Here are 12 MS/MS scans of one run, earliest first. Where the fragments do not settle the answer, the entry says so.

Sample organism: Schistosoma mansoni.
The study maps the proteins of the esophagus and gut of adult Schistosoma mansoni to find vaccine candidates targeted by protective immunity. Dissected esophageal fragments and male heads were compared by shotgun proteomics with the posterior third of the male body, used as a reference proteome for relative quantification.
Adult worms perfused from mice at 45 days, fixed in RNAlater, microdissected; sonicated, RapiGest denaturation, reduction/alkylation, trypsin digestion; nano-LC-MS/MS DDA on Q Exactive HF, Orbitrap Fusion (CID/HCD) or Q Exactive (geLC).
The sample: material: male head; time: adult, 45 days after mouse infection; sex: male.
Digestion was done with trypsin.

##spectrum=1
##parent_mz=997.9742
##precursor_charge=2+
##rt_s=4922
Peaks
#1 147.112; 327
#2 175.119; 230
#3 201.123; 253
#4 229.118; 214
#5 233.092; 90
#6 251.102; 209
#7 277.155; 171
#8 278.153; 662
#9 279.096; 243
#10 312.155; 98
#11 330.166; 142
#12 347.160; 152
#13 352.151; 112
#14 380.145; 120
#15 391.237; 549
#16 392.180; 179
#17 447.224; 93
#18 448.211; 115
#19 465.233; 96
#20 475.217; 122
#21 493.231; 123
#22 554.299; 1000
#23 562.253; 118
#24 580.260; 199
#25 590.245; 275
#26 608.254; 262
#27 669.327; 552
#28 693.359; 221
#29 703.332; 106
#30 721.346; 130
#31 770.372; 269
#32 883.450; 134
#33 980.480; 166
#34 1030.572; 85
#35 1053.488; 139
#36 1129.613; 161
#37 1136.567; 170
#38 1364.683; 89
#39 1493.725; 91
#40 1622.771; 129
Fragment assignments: y1 = 175.119, y5 = 693.359, y9 = 1136.567, y11 = 1364.683, y12 = 1493.725, y13 = 1622.771
Assignment: DEKEEQ(deam)VTNLDNIQYR
Confidence: 0.85
Formula: C83H131N23O34; Calculated mass: 1993.9229 Da

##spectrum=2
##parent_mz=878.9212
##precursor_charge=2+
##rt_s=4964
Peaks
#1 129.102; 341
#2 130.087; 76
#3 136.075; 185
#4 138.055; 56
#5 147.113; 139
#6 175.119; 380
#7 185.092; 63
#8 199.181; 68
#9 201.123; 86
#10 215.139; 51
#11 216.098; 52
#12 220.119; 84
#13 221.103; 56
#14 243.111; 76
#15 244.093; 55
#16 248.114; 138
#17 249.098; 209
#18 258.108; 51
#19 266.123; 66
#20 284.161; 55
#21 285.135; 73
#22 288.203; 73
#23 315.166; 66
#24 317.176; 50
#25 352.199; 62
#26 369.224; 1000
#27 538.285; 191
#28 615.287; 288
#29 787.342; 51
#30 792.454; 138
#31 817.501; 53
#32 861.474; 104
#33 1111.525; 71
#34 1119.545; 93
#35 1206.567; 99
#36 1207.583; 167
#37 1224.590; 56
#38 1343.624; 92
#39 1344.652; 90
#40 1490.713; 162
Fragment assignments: y1 = 175.119, y5 = 615.287, y9 = 1119.545, y10 = 1206.567, y11 = 1343.624, y12 = 1490.713, b2 = 266.123, b2-H2O = 248.114, b2-NH3 = 249.098, Y immonium = 136.075
Assignment: QHFHSLIYDYGYGR at M+1
Confidence: 0.90
Formula: C82H110N22O22; Calculated mass: 1754.8165 Da

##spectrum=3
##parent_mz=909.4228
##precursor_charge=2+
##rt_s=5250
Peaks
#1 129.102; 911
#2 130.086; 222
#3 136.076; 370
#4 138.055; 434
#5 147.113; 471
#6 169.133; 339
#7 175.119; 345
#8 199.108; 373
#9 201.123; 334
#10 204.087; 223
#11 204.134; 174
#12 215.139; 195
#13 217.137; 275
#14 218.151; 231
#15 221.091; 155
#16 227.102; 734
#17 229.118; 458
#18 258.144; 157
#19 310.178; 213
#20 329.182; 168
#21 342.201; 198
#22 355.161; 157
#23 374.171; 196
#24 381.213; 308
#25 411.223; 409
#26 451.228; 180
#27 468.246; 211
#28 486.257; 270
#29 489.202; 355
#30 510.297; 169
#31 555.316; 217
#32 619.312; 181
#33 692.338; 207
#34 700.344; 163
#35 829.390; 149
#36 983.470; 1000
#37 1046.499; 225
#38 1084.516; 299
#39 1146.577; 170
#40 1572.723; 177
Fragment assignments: y1 = 147.113, y2 = 204.134, y6 = 692.338, y7 = 829.390, y9 = 983.470, y10 = 1084.516, y14 = 1572.723, y1-H2O = 129.102, y1-NH3 = 130.086, a2 = 217.137, internal PEF = 374.171, internal PEFD = 489.202
Assignment: IMPEFDTPGHTNSWGK at M+1
Confidence: 0.90
Formula: C81H117N21O25S; Calculated mass: 1815.8250 Da

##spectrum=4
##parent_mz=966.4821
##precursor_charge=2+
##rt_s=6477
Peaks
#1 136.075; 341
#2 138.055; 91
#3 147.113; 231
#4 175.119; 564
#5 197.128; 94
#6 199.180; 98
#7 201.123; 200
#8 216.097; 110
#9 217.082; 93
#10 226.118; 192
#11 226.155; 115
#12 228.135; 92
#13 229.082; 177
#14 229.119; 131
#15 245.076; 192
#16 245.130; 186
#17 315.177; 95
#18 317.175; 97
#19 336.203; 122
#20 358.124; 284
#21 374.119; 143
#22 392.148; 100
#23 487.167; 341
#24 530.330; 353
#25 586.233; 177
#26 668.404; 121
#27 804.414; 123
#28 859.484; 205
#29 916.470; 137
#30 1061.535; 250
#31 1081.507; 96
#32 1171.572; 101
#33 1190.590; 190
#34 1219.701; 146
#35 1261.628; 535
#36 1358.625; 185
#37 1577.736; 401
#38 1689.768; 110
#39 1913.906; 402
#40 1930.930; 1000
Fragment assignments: y1 = 175.119, y4 = 530.330, y7 = 859.484, y10 = 1190.590, y11 = 1261.628, y14 = 1577.736, b2 = 226.155, b3-H2O = 336.203, precursor = 1930.930
Assignment: KPQSNDAESDLTDLLER at M+1
Confidence: 0.90
Formula: C79H131N23O33; Calculated mass: 1929.9280 Da

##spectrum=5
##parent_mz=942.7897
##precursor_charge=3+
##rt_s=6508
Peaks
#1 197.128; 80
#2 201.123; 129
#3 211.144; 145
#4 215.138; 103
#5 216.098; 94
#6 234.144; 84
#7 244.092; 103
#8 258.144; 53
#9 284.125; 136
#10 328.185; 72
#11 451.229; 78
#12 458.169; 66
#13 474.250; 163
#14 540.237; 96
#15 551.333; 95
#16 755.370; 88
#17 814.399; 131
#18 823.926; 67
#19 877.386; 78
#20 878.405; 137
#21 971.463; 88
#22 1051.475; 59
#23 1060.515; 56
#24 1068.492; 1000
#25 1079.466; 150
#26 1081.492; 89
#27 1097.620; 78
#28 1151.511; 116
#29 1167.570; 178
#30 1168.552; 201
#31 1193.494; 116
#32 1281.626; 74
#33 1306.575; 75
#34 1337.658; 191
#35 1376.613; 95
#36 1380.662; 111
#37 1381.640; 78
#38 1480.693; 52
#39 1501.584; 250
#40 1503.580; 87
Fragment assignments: y6 = 755.370, y9 = 1068.492, y10 = 1167.570, y12 = 1337.658, b9 = 1079.466, b9++ = 540.237, b18++ = 971.463, y9-NH3 = 1051.475
Assignment: TSEKDEEM(ox)LPIAQGIVPSEQSTYTR at M+1
Confidence: 0.90
Formula: C119H193N31O46S; Calculated mass: 2824.3437 Da

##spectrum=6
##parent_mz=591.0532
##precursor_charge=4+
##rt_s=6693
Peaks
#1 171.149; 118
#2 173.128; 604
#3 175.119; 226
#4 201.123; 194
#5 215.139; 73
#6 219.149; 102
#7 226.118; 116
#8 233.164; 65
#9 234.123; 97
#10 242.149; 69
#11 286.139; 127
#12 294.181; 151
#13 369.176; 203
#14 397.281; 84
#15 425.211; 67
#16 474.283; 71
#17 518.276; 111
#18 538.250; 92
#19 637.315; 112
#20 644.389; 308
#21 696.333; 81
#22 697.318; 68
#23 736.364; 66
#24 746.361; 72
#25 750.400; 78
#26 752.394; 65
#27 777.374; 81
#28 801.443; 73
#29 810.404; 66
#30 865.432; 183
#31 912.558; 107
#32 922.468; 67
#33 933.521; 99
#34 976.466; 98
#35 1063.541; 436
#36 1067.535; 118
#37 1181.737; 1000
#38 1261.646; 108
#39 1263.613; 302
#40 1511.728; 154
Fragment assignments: y4 = 518.276, y6 = 777.374, y10 = 1263.613, b2 = 201.123, b13++ = 736.364, b16++ = 922.468, y14-NH3++ = 865.432, a2 = 173.128, internal N(deam)GI = 286.139
Assignment: TVEN(deam)GIQINKPFELC(cam)VHAYK
Confidence: 0.45
Runners-up: TVENGIQIN(deam)KPFELC(cam)VHAYK (0.20)
Too few site-determining ions to place the modification firmly.

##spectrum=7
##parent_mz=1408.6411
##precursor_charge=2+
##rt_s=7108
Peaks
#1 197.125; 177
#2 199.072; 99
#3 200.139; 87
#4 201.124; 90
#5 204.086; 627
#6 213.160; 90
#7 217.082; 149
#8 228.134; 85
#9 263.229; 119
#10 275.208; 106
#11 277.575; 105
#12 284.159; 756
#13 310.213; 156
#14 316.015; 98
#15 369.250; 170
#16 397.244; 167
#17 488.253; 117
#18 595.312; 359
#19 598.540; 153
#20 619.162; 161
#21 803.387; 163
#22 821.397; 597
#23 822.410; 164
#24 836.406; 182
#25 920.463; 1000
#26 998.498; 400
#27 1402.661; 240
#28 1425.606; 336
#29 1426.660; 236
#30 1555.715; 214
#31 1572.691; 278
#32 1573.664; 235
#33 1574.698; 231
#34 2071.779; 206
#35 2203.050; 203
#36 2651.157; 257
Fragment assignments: y2 = 275.208, y8 = 821.397, y9 = 920.463, y13 = 1425.606, y14 = 1572.691, b3 = 284.159, b4 = 397.244, y8-H2O = 803.387, b6-H2O = 595.312, b25-H2O = 2651.157, a4 = 369.250, internal SE-H2O = 199.072, internal AK = 200.139, internal LS = 201.124, internal VL = 213.160, internal SE = 217.082, internal PVL = 310.213
Assignment: SPVLSELGSNC(cam)VFC(cam)ETDVGSESDAKK at M+1
Confidence: 0.85
Runners-up: SPVLSELGSN(deam)C(cam)VFC(cam)ETDVGSESDAKK (0.05)
Either deamidation, or the instrument picked a heavier isotope.
Formula: C116H187N31O46S2; Calculated mass: 2814.2688 Da

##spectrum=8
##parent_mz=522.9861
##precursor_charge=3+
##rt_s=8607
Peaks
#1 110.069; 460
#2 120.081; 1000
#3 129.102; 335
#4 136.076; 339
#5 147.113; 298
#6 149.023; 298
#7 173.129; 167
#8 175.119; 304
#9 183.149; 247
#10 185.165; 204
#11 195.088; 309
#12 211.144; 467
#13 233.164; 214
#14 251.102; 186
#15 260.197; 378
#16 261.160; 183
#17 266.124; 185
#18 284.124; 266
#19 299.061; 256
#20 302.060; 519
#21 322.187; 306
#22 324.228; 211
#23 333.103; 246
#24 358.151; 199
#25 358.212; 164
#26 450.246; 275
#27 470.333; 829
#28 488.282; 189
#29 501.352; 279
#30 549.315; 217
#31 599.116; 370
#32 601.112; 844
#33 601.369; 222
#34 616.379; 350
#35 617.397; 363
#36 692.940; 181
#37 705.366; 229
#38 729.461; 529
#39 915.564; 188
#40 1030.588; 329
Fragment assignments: y1 = 147.113, y2 = 260.197, y4 = 470.333, y5 = 617.397, b3 = 322.187, b4 = 450.246, b5 = 549.315, y1-H2O = 129.102, b7-H2O = 705.366, internal PLL = 324.228, internal LFP = 358.212, H immonium = 110.069, F immonium = 120.081
Assignment: LAHQVSSILFPLLK at M+1
Confidence: 0.99
Formula: C75H124N18O18; Calculated mass: 1564.9341 Da

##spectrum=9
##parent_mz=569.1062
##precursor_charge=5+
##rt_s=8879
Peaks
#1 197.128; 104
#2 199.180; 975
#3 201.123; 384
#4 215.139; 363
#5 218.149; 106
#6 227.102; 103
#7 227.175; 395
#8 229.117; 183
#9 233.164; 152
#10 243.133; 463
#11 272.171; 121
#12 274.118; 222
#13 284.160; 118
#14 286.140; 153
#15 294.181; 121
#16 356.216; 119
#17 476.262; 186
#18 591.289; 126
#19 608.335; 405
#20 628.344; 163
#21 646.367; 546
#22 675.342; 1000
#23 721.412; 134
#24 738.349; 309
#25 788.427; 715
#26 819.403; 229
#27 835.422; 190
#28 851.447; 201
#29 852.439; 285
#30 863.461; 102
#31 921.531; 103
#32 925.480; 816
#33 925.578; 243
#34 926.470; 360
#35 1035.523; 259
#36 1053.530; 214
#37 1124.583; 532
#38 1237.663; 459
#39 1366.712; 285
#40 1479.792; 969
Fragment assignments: -
Assignment: none found

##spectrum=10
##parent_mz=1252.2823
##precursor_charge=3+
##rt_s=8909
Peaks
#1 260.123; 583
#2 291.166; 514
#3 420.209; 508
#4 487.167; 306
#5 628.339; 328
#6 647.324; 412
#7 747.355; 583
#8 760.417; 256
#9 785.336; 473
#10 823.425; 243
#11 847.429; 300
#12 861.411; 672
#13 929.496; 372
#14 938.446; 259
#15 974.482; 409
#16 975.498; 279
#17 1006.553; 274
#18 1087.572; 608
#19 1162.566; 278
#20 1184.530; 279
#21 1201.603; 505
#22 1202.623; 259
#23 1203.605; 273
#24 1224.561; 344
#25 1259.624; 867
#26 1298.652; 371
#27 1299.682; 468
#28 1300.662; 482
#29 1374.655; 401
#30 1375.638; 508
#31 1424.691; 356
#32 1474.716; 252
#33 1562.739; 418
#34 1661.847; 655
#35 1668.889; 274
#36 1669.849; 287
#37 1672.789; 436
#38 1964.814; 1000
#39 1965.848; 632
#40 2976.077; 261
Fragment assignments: y3 = 291.166, y4 = 420.209, y7 = 747.355, y8 = 861.411, y9 = 974.482, y10 = 1087.572, y11 = 1202.623, y12 = 1259.624, y13 = 1374.655, b3 = 260.123, internal PANVQH = 647.324
Assignment: SATLPANVQHLSVMSNSNTLQSVDGDLLNNNVEGSK at M+1
Confidence: 0.30
Runners-up: SATLPAN(deam)VQHLSVMSNSNTLQSVDGDLLNNNVEGSK (0.25); SATLPANVQ(deam)HLSVMSNSNTLQSVDGDLLNNNVEGSK (0.15); SATLPANVQHLSVMSNSN(deam)TLQSVDGDLLNNNVEGSK (0.05)

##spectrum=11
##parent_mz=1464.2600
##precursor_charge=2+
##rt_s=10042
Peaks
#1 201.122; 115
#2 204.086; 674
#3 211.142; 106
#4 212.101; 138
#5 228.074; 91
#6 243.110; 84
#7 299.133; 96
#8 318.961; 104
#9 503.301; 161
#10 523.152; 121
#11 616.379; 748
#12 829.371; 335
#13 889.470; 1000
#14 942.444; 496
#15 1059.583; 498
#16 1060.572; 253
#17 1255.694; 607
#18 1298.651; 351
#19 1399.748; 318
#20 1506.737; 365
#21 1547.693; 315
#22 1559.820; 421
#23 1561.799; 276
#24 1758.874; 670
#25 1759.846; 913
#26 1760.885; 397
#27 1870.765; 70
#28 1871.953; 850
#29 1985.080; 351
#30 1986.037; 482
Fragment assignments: y5 = 503.301, y6 = 616.379, y9 = 889.470, y11 = 1059.583, y13 = 1255.694, y15 = 1399.748, y18 = 1758.874, y19 = 1871.953, y20 = 1985.080, b2 = 211.142, b11 = 942.444, internal SI = 201.122, internal PGG = 212.101, internal PGGS = 299.133
Assignment: LPGGSSSGEAVLLAQC(cam)GSPVGIGTDIAGSIR at M+1
Confidence: 0.90
Formula: C123H208N36O44S; Calculated mass: 2925.4866 Da

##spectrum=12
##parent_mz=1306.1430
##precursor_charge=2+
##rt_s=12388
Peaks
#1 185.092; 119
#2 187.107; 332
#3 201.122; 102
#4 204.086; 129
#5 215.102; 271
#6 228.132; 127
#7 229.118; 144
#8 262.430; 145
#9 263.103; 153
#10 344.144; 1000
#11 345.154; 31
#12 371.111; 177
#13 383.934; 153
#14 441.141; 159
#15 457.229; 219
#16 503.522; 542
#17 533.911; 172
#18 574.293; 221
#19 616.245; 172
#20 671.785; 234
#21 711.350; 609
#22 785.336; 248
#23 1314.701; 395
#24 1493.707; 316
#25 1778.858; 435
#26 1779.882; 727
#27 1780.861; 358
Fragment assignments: y6 = 574.293, y7 = 711.350, y16 = 1778.858, b2 = 215.102, b3 = 344.144, b4 = 457.229, a2 = 187.107, internal SP = 185.092, internal VE-CO = 201.122, internal VE = 229.118, internal FD = 263.103
Assignment: DVELFDIFSETEFTLIHGSPSAR at M+1
Confidence: 0.90
Formula: C118H176N28O39; Calculated mass: 2609.2649 Da